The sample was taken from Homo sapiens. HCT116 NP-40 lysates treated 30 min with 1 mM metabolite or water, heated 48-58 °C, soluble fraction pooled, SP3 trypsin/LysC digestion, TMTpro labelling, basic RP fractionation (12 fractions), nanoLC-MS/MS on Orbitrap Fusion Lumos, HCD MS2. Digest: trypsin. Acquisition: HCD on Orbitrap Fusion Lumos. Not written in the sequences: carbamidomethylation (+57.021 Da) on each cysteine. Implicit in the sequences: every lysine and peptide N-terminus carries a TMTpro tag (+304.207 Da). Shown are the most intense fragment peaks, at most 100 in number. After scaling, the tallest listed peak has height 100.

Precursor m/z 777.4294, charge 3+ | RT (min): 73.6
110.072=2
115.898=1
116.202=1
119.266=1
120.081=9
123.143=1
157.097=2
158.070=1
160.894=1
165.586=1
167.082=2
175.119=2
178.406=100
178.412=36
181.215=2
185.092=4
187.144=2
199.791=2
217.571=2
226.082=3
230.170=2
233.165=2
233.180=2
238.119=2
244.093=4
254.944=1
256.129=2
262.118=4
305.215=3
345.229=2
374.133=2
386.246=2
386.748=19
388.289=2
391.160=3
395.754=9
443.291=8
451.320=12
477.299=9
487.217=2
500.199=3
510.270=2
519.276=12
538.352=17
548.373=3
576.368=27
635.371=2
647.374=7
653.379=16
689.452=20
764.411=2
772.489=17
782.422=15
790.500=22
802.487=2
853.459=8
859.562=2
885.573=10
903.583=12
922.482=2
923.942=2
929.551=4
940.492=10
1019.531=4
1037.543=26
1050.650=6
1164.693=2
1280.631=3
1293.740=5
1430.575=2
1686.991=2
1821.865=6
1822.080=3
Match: TAVITLFNEPSAEDSK [99%]
Modified residues: only the fixed ones
Bonds covered: 14 of 15
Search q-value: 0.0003
Protein's organism: Homo sapiens
Cleavage: one end was not made by the enzyme
Order not fixed by the main ion series: T1-A2
Peaks accounted for:
  451.320 y1 +K
  538.352 y2 +S
  653.379 y3 +D
  782.422 y4 +E
  853.459 y5 +A
  940.492 y6 +S
  1037.543 y7 +P
  519.276 y7^2
  1280.631 y9 +NE
  477.299 b2 +TA
  576.368 b3 +V
  689.452 b4 +I
  790.500 b5 +T
  903.583 b6 +L
  1050.650 b7 +F
  1164.693 b8 +N
  1293.740 b9 +E
  635.371 y3-H2O
  764.411 y4-H2O
  922.482 y6-H2O
  1019.531 y7-H2O
  510.270 y7-H2O^2
  772.489 b5-H2O
  885.573 b6-H2O
  548.373 a3
  157.097 int. PS-CO
  167.082 int. PS-H2O
  185.092 int. PS
  226.082 int. NE-H2O
  238.119 int. PSA-H2O
  244.093 int. NE
  256.129 int. PSA
  262.118 int. FN
  391.160 int. FNE
  500.199 int. PSAED
  120.081 imm(F)
  305.215 whole tag